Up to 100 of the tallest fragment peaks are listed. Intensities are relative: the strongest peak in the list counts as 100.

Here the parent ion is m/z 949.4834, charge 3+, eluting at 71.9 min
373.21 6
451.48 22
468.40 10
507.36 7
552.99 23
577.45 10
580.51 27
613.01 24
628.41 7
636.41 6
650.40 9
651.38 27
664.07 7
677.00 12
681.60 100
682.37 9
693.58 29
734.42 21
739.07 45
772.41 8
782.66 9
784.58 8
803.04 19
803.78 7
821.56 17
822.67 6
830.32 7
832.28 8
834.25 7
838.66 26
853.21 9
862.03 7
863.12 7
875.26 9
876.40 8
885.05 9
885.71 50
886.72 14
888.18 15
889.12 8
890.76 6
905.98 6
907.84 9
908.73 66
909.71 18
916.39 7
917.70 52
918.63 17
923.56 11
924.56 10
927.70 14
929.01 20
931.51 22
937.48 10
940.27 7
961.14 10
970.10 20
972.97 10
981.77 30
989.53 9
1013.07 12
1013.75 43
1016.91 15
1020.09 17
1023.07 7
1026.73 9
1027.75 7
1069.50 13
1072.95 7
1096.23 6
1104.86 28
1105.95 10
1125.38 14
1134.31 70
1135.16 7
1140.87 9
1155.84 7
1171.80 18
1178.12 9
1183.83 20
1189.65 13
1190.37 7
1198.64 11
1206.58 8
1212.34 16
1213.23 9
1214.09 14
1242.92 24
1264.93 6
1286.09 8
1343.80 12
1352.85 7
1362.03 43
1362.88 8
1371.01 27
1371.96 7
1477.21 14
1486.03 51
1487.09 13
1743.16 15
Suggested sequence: [+304.2071]-YC[+57.0215]SGLGAGTAQDPC[+57.0215]PVSQLEK[+304.2071] (prob. 99%)
Modifications: a TMTpro tag on the N-terminus, carbamidomethylation on C2, carbamidomethylation on C14 and a TMTpro tag on K21 | Molecular formula: C109[13C]14H198N28[15N]4O40S2 | Calculated monoisotopic mass: 2845.4236 Da | Precursor mass error: +1.7 ppm | Source protein: Protein KRBA1 (KRBA1, A5PL33) | Position in protein: 709-729 | Species: Homo sapiens | Observed mass: 2845.428 Da | Stretches of unproven order: S3-G4, G6-A7, G8-T9, P15-V16
Interpreted peaks:
451.48 → y1
468.40 → b1
580.51 → y2
613.01 → b10-H2O++
628.41 → b2
681.60 → y9++
693.58 → y3
739.07 → y10++
772.41 → b4
803.04 → y11++
821.56 → y4
822.67 → y4 iso1
838.66 → y12++
863.12 → b14-H2O++
885.71 → b5
886.72 → b5 iso1
890.76 → y5-H2O
908.73 → y5
909.71 → y5 iso1
917.70 → y14++
961.14 → b16-H2O++
970.10 → b16++
981.77 → y16++
1013.75 → b7 or b17++
1104.86 → y7
1105.95 → y7 iso1
1125.38 → b19-H2O++
1134.31 → b19++
1171.80 → b9
1242.92 → b10
1264.93 → y8
1352.85 → b11-H2O
1362.03 → y9
1362.88 → y9 iso1
1371.01 → b11
1371.96 → b11 iso1
1486.03 → b12
1487.09 → b12 iso1
1743.16 → b14

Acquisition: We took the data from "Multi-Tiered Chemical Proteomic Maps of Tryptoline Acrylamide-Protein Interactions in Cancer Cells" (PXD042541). The material is from Homo sapiens. The sample: strain: Ramos; material: cells. The enzyme used for digestion was trypsin. The data were collected using CID fragmentation. The fragment scans are low resolution (about ±0.5 m/z).